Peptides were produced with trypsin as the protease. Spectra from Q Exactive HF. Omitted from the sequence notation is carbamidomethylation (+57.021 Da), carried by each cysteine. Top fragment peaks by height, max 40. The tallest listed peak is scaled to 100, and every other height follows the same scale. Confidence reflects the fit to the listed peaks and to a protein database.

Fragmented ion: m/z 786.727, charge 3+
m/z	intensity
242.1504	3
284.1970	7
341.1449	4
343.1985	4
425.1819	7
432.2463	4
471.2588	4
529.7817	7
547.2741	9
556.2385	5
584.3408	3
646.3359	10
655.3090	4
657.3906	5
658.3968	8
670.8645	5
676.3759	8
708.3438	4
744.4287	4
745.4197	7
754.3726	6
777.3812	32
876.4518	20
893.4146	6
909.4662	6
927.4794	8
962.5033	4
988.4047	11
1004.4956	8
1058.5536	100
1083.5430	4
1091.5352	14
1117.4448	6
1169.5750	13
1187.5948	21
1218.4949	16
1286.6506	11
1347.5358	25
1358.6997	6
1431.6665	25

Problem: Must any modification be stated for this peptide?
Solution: No reportable modification.

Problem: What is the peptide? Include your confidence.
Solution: LQTQLSQQPDQSQVMVDADVK, secure, 99%

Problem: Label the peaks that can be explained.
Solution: y7 = 777.3812 | y13 = 1431.6665 | y8 = 876.4518 | y10 = 1091.5352 | y6 = 646.3359 | y5 = 547.2741 | y9 = 1004.4956 | b8 = 927.4794 | b8-H2O = 909.4662 | PDQSQ internal = 556.2385 | QPD internal = 341.1449 | b3 = 343.1985 | y4 = 432.2463 | b4 = 471.2588 | PDQSQV internal = 655.3090 | b2 = 242.1504 | b5 = 584.3408

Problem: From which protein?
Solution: Mitochondrial import receptor subunit TOM40 (PPAR00522_LOCUS12529, A0A7S0V429, Polytomella parva), residues 142 to 162.

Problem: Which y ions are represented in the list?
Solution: y4, y5, y6, y7, y8, y9, y10 and y13.

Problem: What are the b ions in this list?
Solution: b2, b3, b4, b5 and b8.

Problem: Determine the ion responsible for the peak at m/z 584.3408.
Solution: What appears at m/z 584.3408 is b5, namely the first 5 residues (LQTQL), charge 1+.